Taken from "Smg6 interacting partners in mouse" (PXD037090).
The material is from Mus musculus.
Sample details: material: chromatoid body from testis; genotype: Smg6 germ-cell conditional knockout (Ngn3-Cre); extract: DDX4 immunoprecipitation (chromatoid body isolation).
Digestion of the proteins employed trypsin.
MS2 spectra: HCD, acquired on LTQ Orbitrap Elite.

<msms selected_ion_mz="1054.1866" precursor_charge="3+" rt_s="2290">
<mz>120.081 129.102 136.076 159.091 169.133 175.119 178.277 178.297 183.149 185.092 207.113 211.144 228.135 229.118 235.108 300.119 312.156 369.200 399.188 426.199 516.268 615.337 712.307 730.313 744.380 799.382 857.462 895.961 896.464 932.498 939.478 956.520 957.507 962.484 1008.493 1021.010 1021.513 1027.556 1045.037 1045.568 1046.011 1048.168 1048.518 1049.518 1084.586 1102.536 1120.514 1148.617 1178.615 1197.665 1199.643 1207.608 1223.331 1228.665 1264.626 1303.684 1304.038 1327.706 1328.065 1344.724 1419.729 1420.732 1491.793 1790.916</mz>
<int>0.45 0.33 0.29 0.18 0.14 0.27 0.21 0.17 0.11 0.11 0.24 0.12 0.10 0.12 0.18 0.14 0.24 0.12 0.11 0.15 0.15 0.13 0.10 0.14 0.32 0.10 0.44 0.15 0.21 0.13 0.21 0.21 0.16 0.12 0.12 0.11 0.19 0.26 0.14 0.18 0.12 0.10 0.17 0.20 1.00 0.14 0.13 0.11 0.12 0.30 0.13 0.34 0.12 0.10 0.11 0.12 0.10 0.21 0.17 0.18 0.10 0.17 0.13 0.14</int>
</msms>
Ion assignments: 1084.586 [y10+], 120.081 [immonium F], 857.462 [y7+], 1207.608 [y21++], 744.380 [y6+], 1197.665 [y11+], 136.076 [immonium Y], 175.119 [y1+], 1027.556 [y9+], 312.156 [internal-PVD], 207.113 [a2+], 1327.706 [y12-NH3+], 896.464 [y16++ 13C], 939.478 [y17++], 956.520 [y8+], 1021.513 [y18++ 13C], 235.108 [b2+], 1344.724 [y12+], 1048.518 [precursor-NH3+++], 426.199 [internal-PVDN], 895.961 [y16++], 516.268 [y4+], 1102.536 [y19++], 1790.916 [y16+], 730.313 [b7-NH3+], 300.119 [internal-PSD], 1120.514 [b10+], 615.337 [y5+], 1491.793 [y13+], 229.118 [internal-EV], 369.200 [y3+], 211.144 [internal-PI], 1264.626 [y22++], 183.149 [internal-PI-CO], 399.188 [internal-SPVD], 1021.010 [y18++], 185.092 [internal-SP], 228.135 [internal-GAV], 1048.168 [precursor-H2O+++]
ID: SFSPVDNPIYYSPSDFFIGAVIEVFGHR
P(correct): 0.99
Mods: none; Calculated mass: 3159.5342 Da; Error: +1.2 ppm; Bonds covered: 19 of 27; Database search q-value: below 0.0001; Protein match: EF-hand domain-containing protein 1 (Efhc1, Q9D9T8); Residues: 475-502; Protein's organism: Mus musculus; Order not shown by the fragments: S1-F2, S3-D6, P8-I9, P13-D15, G26-H27